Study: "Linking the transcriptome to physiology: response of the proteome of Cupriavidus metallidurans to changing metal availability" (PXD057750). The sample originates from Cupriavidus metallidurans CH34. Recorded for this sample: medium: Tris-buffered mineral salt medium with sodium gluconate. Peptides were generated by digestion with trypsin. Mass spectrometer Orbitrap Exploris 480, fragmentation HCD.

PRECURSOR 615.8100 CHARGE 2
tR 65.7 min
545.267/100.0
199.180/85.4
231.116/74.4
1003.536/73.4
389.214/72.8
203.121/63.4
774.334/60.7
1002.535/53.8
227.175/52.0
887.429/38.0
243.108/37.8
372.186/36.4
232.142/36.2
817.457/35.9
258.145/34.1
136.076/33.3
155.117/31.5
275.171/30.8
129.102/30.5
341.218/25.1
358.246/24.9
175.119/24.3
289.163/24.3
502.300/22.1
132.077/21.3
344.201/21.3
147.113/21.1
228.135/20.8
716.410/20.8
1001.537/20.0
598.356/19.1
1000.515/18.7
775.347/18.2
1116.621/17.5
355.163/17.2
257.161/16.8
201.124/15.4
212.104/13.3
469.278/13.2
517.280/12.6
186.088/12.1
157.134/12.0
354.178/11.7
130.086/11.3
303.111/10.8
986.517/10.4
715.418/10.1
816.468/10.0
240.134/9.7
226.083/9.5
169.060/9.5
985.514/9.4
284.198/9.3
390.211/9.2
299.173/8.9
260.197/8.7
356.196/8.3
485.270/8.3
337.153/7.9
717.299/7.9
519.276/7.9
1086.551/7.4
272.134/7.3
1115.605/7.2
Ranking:
  VMLLGGDPTDGR [very high]
Mods: none | Calculated monoisotopic mass: 1229.6074 Da | Mass error: -1.6 ppm | Bonds covered: 6 of 11 | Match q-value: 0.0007 | From protein: Pirin family protein (Rmet_0273, Q1LRR7) | Position in protein: 236-247 | Residues the ladder does not order: V1-M2, G5-D7, P8-D10
What each peak is:
545.267/100.0 [y5+]
199.180/85.4 [unknown]
231.116/74.4 [b2+]
1003.536/73.4 [unknown]
389.214/72.8 [unknown]
203.121/63.4 [a2+]
774.334/60.7 [y8+]
1002.535/53.8 [unknown]
227.175/52.0 [unknown]
887.429/38.0 [y9+]
243.108/37.8 [unknown]
372.186/36.4 [unknown]
232.142/36.2 [y2+]
817.457/35.9 [unknown]
258.145/34.1 [unknown]
136.076/33.3 [unknown]
155.117/31.5 [unknown]
275.171/30.8 [unknown]
129.102/30.5 [unknown]
341.218/25.1 [internal-LLGG]
358.246/24.9 [unknown]
175.119/24.3 [y1+]
289.163/24.3 [unknown]
502.300/22.1 [unknown]
132.077/21.3 [unknown]
344.201/21.3 [b3+]
147.113/21.1 [unknown]
228.135/20.8 [internal-LGG]
716.410/20.8 [unknown]
1001.537/20.0 [unknown]
598.356/19.1 [unknown]
1000.515/18.7 [y10+]
775.347/18.2 [unknown]
1116.621/17.5 [unknown]
355.163/17.2 [unknown]
257.161/16.8 [unknown]
201.124/15.4 [unknown]
212.104/13.3 [unknown]
469.278/13.2 [unknown]
517.280/12.6 [unknown]
186.088/12.1 [unknown]
157.134/12.0 [unknown]
354.178/11.7 [unknown]
130.086/11.3 [unknown]
303.111/10.8 [unknown]
986.517/10.4 [unknown]
715.418/10.1 [unknown]
816.468/10.0 [unknown]
240.134/9.7 [unknown]
226.083/9.5 [unknown]
169.060/9.5 [unknown]
985.514/9.4 [unknown]
284.198/9.3 [internal-LLG]
390.211/9.2 [unknown]
299.173/8.9 [unknown]
260.197/8.7 [unknown]
356.196/8.3 [unknown]
485.270/8.3 [unknown]
337.153/7.9 [unknown]
717.299/7.9 [unknown]
519.276/7.9 [unknown]
1086.551/7.4 [unknown]
272.134/7.3 [unknown]
1115.605/7.2 [unknown]